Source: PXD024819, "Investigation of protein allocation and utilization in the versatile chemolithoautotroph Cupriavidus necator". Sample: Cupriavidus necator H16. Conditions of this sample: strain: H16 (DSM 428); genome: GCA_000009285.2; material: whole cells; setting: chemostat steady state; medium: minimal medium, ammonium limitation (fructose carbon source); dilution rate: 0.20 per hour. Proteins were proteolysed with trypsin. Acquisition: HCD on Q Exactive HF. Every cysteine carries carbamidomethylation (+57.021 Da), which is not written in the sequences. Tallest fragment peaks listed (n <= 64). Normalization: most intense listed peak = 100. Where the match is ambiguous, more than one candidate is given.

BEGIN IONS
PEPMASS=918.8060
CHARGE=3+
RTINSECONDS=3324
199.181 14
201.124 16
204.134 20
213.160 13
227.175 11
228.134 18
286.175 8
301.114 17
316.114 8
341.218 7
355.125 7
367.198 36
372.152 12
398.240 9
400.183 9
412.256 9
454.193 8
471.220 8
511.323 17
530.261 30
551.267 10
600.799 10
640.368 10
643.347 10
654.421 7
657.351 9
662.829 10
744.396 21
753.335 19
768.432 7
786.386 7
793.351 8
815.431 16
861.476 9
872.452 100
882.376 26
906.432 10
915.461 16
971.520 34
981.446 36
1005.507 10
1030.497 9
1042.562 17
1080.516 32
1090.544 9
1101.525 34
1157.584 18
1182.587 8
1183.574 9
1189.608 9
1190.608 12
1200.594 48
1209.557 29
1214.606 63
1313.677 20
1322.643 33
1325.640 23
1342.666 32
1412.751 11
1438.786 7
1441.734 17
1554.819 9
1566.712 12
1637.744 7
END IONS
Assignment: LIANVEGAM(ox)N(deam)AVLVQGDAVGATLYYGK - 98%
Molecular formula: C122H196N30O40S
Precursor error: +0.6 ppm
Intensity explained: 68%
Backbone bonds with an ion: 22 of 26
Protein's organism: Cupriavidus necator
Precursor neutral mass: 2753.396 Da
Marked peaks: 199.181: a2, 204.134: y2, 213.160: internal VL, 227.175: b2, 228.134: internal VQ, 286.175: internal ATL, 301.114: internal QGD, 341.218: internal LVQ, 367.198: y3, 372.152: internal QGDA, 398.240: internal IANV, 400.183: internal NVEG, 412.256: b4, 511.323: b5, 530.261: y4, 640.368: b6, 643.347: y5, 662.829: y13-H2O 2+, 744.396: y6, 768.432: b8, 815.431: y7, 872.452: y8, 915.461: b9, 971.520: y9, 1030.497: b10, 1042.562: y10, 1101.525: b11, 1157.584: y11, 1182.587: b12-H2O, 1183.574: b12-NH3, 1200.594: b12, 1214.606: y12, 1313.677: b13, 1325.640: y13-NH3, 1342.666: y13, 1412.751: b14, 1441.734: y14, 1554.819: y15